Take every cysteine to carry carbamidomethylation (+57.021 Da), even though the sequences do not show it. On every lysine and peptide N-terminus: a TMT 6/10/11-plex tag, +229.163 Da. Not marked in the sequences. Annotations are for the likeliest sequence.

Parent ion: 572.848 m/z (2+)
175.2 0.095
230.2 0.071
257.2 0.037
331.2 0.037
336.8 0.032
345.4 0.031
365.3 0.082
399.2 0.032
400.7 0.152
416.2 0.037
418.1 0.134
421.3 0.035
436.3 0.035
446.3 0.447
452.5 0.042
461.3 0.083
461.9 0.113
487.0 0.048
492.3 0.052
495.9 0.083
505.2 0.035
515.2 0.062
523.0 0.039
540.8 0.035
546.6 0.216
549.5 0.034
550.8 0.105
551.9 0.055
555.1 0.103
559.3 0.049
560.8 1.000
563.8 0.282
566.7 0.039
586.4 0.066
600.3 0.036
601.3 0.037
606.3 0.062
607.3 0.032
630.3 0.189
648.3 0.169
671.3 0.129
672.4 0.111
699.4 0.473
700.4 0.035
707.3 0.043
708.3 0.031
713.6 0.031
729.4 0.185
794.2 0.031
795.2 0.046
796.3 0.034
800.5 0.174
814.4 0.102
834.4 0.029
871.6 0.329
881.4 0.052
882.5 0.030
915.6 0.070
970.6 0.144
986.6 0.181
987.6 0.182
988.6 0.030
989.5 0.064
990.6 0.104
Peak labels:
175.2 y1
257.2 y2-NH3
331.2 b1
416.2 y4
418.1 a2
446.3 b2
559.3 b3
563.8 prec-H2O²⁺
586.4 y6
630.3 b4
699.4 y7
700.4 y7 13C
729.4 b5
800.5 b6
814.4 y8
871.6 b7
970.6 b8
Match: TDLAVAAVR (prob. 0.99)
Theoretical neutral mass: 1143.6815 Da
Cleavages seen: 8 of 8
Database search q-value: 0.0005
Source protein: Molybdenum cofactor sulfurase (PAPYR_1951, A0ABQ8USH1)
Taxon: Paratrimastix pyriformis

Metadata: The sample was sourced from Paratrimastix pyriformis. Sample conditions: material: cells; tmt channels: differential centrifugation subcellular fractions (LOPIT). Digestion protease: trypsin. Instrument: Orbitrap Fusion; fragmentation: CID. Fragment m/z values are accurate only to about 0.5.